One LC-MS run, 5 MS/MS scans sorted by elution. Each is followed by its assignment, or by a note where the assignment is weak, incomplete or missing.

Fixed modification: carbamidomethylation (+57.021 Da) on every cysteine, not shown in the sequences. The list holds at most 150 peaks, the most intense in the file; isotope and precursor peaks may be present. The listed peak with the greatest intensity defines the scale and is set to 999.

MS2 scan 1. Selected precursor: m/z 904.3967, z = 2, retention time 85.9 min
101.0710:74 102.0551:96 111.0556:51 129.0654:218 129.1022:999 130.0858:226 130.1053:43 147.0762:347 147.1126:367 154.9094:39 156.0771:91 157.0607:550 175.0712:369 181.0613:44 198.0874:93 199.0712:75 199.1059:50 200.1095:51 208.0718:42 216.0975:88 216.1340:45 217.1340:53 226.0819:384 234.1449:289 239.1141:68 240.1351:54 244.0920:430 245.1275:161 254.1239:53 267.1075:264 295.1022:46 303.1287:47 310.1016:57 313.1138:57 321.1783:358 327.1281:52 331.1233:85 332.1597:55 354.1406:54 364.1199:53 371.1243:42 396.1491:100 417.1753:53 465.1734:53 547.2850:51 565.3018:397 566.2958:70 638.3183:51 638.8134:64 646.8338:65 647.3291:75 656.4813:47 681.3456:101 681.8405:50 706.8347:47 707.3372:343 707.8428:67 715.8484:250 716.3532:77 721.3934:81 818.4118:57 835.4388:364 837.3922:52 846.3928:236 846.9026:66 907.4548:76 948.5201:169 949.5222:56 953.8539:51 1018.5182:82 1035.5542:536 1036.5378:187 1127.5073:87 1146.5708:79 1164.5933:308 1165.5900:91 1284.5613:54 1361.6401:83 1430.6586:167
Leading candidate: SSSSS[Phospho]QESLNRPFSSK (favoured) / SSSS[Phospho]SQESLNRPFSSK (outside chance) / SSS[Phospho]SSQESLNRPFSSK (outside chance)
Fragment matches, taking the likeliest candidate: 147.11 is y1+, 234.14 is y2+, 321.18 is y3+, 565.30 is y5+, 721.39 is y6+, 835.44 is y7+, 948.52 is y8+, 1035.55 is y9+, 1164.59 is y10+, 646.83 is y11++, 175.07 is b2+, 129.10 is y1-H2O+, 130.09 is y1-NH3+, 216.13 is y2-H2O+, 547.29 is y5-H2O+, 818.41 is y7-NH3+, 1018.52 is y9-NH3+, 1146.57 is y10-H2O+, 638.32 is y11-NH3++, 681.35 is y12-H3PO4++, 157.06 is b2-H2O+, 244.09 is b3-H2O+, 331.12 is b4-H2O+, 147.08 is a2+, 217.13 is int(PF-CO), 245.13 is int(PF), 332.16 is int(PFS), 101.07 is imm. Q, 102.06 is imm. E, 130.11 is y1-H2O+ iso1, 949.52 is y8+ iso1, 1165.59 is y10+ iso1

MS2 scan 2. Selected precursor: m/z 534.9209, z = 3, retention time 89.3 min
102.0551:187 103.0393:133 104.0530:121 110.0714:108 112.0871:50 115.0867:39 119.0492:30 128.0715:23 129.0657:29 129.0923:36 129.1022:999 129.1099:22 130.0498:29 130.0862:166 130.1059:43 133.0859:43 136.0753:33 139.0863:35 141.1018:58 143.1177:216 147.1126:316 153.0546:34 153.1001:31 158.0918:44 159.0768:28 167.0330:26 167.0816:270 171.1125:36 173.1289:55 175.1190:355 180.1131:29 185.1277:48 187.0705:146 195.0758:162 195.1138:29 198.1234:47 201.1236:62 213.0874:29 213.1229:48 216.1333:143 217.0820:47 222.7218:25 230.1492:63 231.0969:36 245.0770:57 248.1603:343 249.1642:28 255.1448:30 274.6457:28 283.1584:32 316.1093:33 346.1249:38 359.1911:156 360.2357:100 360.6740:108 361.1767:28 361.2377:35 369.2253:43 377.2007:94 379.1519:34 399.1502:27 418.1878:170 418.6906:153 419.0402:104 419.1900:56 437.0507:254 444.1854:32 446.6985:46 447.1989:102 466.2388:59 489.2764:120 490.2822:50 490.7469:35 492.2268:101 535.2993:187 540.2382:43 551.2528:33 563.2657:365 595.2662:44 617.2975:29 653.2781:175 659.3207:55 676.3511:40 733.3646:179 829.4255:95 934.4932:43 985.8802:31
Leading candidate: KSKS[Phospho]MDLGIADETK (favoured) / KS[Phospho]KSMDLGIADETK (outside chance)
Fragment matches, taking the likeliest candidate: 147.11 is y1+, 248.16 is y2+, 377.20 is y3+, 492.23 is y4+, 563.27 is y5+, 676.35 is y6+, 733.36 is y7+, 216.13 is b2+, 379.15 is b6++, 129.10 is y1-H2O+, 130.09 is y1-NH3+, 230.15 is y2-H2O+, 359.19 is y3-H2O+, 198.12 is b2-H2O+, 659.32 is b6-H3PO4+, 829.43 is b8-H3PO4+, 346.12 is int(DET), 102.06 is imm. E, 104.05 is imm. M, 249.16 is y2+ iso1

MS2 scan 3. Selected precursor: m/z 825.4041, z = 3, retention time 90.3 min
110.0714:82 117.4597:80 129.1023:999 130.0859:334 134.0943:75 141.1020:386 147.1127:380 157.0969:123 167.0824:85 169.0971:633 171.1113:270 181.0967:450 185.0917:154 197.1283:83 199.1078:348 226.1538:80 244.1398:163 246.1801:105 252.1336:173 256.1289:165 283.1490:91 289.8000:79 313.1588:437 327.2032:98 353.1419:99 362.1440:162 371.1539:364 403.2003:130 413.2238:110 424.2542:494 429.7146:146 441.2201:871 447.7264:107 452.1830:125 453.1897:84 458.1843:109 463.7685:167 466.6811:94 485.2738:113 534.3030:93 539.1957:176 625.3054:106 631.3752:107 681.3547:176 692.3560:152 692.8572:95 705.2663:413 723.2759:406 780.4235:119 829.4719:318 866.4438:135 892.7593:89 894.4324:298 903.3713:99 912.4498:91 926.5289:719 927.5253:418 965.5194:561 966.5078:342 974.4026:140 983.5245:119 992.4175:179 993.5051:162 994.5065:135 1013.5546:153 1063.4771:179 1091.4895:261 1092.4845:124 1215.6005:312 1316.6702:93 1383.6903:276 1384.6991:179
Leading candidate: RSS[Phospho]QPSPTAVPASDSPPTKQEVK (probable) / RS[Phospho]SQPSPTAVPASDSPPTKQEVK (outside chance)
Monoisotopic mass: 2473.1850 Da | Bond coverage: 11 of 22
Fragment matches, taking the likeliest candidate: 147.11 is y1+, 246.18 is y2+, 631.38 is y5+, 829.47 is y7+, 926.53 is y8+, 463.77 is y8++, 1013.55 is y9+, 1383.69 is y13+, 692.36 is y13++, 244.14 is b2+, 539.20 is b4+, 723.28 is b6+, 362.14 is b6++, 992.42 is b9+, 1091.49 is b10+, 129.10 is y1-H2O+, 130.09 is y1-NH3+, 485.27 is y4-H2O+, 313.16 is b3-H3PO4+, 441.22 is b4-H3PO4+, 625.31 is b6-H3PO4+, 705.27 is b6-H2O+, 353.14 is b6-H2O++, 903.37 is b8-H2O+, 452.18 is b8-H2O++, 894.43 is b9-H3PO4+, 974.40 is b9-H2O+, 447.73 is b9-H3PO4++, 993.51 is b10-H3PO4+, 141.10 is int(PA-CO), 157.10 is int(PS-CO), 167.08 is int(PS-H2O), 169.10 is int(PA), 171.11 is int(AV), 181.10 is int(PT-H2O), 185.09 is int(PS), 197.13 is int(VP), 199.11 is int(PT), 256.13 is int(PAS), 327.20 is int(PTK), 371.15 is int(PASD), 424.25 is int(PPTK), 458.18 is int(PASDS), 681.35 is int(PPTKQE), 692.86 is y13++ iso1, 927.53 is y8+ iso1, 994.51 is b10-H3PO4+ iso1, 1092.48 is b10+ iso1, 1384.70 is y13+ iso1

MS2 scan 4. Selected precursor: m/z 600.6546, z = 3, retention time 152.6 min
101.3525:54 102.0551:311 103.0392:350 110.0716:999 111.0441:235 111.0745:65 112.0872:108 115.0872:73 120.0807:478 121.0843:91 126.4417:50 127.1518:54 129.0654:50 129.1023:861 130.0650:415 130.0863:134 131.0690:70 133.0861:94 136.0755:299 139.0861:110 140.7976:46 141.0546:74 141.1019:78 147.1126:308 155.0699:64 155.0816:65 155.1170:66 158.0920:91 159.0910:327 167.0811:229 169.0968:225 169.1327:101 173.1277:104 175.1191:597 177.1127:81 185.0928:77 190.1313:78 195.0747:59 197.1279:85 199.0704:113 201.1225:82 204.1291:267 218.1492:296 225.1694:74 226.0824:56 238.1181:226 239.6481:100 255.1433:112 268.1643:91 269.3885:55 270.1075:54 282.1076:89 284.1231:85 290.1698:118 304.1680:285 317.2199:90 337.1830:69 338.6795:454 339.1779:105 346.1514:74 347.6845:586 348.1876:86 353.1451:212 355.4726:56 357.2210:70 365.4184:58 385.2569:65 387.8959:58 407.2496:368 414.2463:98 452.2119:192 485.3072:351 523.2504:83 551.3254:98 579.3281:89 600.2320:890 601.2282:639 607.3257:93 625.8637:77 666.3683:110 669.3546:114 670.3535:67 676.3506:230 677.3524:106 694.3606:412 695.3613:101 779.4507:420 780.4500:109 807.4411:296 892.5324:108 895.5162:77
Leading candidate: RIHAESLLLDS[Phospho]PAVAK (secure)
Monoisotopic mass: 1798.9342 Da | Bond coverage: 9 of 15
Fragment matches: 147.11 is y1+, 218.15 is y2+, 317.22 is y3+, 485.31 is y5+, 407.25 is b3+, 204.13 is b3++, 239.65 is b4++, 607.33 is b5+, 304.17 is b5++, 694.36 is b6+, 347.68 is b6++, 807.44 is b7+, 129.10 is y1-H2O+, 130.09 is y1-NH3+, 201.12 is y2-NH3+, 669.35 is y7-H3PO4+, 895.52 is y9-H3PO4+, 676.35 is b6-H2O+, 338.68 is b6-H2O++, 666.37 is a6+, 779.45 is a7+, 268.16 is int(PAV), 102.06 is imm. E, 110.07 is imm. H, 112.09 is imm. R-NH3, 111.07 is imm. H iso1, 339.18 is b6-H2O++ iso1, 348.19 is b6++ iso1, 670.35 is y7-H3PO4+ iso1, 677.35 is b6-H2O+ iso1, 695.36 is b6+ iso1, 780.45 is a7+ iso1

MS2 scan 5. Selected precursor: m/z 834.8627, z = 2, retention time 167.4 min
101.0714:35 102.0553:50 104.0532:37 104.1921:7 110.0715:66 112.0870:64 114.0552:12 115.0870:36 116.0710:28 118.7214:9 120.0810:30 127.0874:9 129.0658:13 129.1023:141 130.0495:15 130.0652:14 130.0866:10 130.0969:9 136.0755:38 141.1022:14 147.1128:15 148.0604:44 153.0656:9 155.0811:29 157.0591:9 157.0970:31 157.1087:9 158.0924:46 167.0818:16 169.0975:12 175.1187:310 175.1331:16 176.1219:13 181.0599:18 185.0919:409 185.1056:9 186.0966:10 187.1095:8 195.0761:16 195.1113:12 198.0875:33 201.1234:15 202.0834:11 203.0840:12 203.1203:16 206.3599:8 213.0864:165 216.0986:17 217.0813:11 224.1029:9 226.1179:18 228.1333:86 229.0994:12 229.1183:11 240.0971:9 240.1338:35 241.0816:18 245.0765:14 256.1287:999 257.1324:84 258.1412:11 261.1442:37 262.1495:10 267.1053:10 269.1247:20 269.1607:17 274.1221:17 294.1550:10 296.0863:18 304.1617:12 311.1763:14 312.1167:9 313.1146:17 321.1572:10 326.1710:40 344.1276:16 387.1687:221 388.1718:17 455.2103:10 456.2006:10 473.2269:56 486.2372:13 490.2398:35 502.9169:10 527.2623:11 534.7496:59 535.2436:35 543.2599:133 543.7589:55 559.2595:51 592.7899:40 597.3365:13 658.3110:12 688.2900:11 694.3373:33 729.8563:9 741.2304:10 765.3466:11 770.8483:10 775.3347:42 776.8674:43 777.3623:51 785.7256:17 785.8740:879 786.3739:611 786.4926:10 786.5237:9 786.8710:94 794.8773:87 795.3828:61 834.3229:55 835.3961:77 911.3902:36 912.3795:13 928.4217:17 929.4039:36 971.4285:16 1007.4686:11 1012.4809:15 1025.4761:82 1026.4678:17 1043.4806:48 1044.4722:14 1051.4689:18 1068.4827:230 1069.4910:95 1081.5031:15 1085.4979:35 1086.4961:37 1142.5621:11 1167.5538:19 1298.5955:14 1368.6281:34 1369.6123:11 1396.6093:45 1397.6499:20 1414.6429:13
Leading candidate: [Acetyl]-AAAMVPGRSES[Phospho]WER (secure)
Monoisotopic mass: 1667.7127 Da | Bond coverage: 9 of 13
Fragment matches: 175.12 is y1+, 304.16 is y2+, 490.24 is y3+, 114.06 is b1+, 185.09 is b2+, 256.13 is b3+, 387.17 is b4+, 486.24 is b5+, 1012.48 is b10+, 157.11 is y1-H2O+, 158.09 is y1-NH3+, 559.26 is y4-H3PO4+, 775.33 is y6-H3PO4+, 543.26 is y9-H3PO4++, 592.79 is y10-H3PO4++, 658.31 is y11-H3PO4++, 167.08 is b2-H2O+, 1081.50 is b11-H3PO4+, 157.10 is a2+, 228.13 is a3+, 785.87 is parent-H3PO4++, 127.09 is int(PG-CO), 155.08 is int(PG), 203.08 is int(AM), 217.08 is int(SE), 274.12 is int(AAM), 102.06 is imm. E, 104.05 is imm. M, 112.09 is imm. R-NH3, 176.12 is y1+ iso1, 186.10 is b2+ iso1, 257.13 is b3+ iso1, 388.17 is b4+ iso1, 543.76 is y9-H3PO4++ iso1, 786.37 is parent-H3PO4++ iso1, 786.87 is parent-H3PO4++ iso2

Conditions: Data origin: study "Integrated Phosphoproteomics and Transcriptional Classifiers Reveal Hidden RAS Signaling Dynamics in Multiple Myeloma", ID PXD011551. Species of origin: Homo sapiens. Cells lysed in guanidine HCl, trypsin digested, desalted on C18, phosphopeptides enriched by Fe3+-IMAC; nanoLC 3.5 h gradient on C18, Q Exactive Plus, data-dependent HCD, label-free. The sample: health: multiple myeloma; strain: MM.1S; extract: phosphopeptide enrichment (Fe3+-IMAC). Proteins were subjected to digestion with trypsin. MS2 spectra: HCD, acquired on Q Exactive Plus.